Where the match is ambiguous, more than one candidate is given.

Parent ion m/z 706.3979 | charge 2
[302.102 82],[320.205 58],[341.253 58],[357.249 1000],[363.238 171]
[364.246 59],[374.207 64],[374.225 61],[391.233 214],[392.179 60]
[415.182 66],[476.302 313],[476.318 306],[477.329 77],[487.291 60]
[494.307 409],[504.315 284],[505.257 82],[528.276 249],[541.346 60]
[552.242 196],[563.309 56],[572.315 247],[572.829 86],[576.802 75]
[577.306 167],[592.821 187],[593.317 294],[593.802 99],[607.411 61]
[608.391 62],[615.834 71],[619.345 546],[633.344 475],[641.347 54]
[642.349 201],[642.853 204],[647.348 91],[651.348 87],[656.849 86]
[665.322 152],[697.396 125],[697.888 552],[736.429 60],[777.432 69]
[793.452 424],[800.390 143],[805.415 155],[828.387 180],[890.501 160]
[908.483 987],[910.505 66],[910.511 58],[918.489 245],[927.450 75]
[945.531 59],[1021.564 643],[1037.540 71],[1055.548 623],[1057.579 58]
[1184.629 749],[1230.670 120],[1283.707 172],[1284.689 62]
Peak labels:
357.249  y3
494.307  y4
736.429  y6
793.452  y7
908.483  y8
1021.564  y9
1184.629  y10
592.821  y10++
1283.707  y11
642.349  y11++
391.233  b3
504.315  b4
619.345  b5
805.415  b7
918.489  b8
1055.548  b9
528.276  b9++
576.802  b10++
633.344  b11++
374.207  b3-NH3
487.291  b4-NH3
1037.540  b9-H2O
363.238  a3
476.318  a4
890.501  a8
697.396  p-H2O++
697.888  p-NH3++
392.179  int. YID
415.182  int. IDGE
642.853  y11++ 13C
Candidate: KVYIDGEIHPIK, 99%
Mods: none; Elemental formula: C66H106N16O18; Precursor mass error: -4.1 ppm; Explained intensity: 73%; From protein: Phosphomethylpyrimidine synthase (thiC, A0AAC9CY83); Protein positions: 17-28; Observed mass: 1410.781 Da; Residues whose order the peaks leave open: none

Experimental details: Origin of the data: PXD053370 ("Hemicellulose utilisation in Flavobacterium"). In terms of species, the sample is from Flavobacterium sp. F52. Whole-cell proteomics of Flavobacterium strains grown on xyloglucan versus glucose as sole carbon source to identify the machinery for xyloglucan utilisation. Triplicate cultures were compared by label-free quantification, revealing an induced polysaccharide utilisation locus (XyGUL). Recorded for this sample: strain: DSM2064 (UW101); material: whole cells; medium: minimal A medium with glucose. The digestion used trypsin. Acquired on Orbitrap Fusion.